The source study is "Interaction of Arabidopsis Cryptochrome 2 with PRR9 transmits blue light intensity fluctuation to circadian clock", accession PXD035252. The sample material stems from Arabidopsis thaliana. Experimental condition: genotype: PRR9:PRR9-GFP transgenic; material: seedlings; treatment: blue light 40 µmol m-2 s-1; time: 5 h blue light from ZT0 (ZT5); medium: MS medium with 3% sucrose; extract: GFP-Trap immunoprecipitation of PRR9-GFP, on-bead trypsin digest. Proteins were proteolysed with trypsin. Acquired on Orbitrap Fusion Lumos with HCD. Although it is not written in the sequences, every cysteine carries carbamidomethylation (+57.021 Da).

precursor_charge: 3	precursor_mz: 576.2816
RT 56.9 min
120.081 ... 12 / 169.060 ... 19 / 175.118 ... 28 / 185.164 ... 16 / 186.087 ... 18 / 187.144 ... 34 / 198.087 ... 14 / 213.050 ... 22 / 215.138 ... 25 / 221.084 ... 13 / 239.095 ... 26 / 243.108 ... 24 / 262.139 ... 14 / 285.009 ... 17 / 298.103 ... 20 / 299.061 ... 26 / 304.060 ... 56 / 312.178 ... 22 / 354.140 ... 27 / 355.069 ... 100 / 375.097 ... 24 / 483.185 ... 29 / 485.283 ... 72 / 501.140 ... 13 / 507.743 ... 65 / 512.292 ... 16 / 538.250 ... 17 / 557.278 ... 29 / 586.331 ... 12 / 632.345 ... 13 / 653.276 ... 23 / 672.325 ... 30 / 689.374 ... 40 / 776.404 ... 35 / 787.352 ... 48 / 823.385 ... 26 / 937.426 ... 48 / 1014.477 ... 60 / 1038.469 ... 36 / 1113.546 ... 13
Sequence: EGGQELVGGLDCTVHR (high)
Mods: only the fixed ones; Bonds covered: 7 of 15; From protein: Probable pyridoxal 5'-phosphate synthase subunit PDX2 (PDX2, Q8LAD0); Position in protein: 93-108; Taxon: Arabidopsis thaliana; Precursor neutral mass: 1725.823 Da; Order not shown by the fragments: E1-L6, G8-L10, T13-V14
Peak identities:
ion	m/z
y(1)+	175.118
y(2)+	312.178
y(4)+	512.292
y(5)+	672.325
y(6)+	787.352
y(9)+	1014.477
y(9)++	507.743
y(10)+	1113.546
y(10)++	557.278
b(2)-H2O+	169.060
b(4)-H2O+	354.140
b(5)-H2O+	483.185
b(11)-NH3+	1038.469
internal GGQ	243.108
Likely also present: ITNGLDFEDK, charge 2, m/z 576.28; its peaks: b(2)+ 215.138, y(2)+ 262.139, y(4)+ 538.250, y(5)+ 653.276, y(7)+ 823.385, y(8)+ 937.426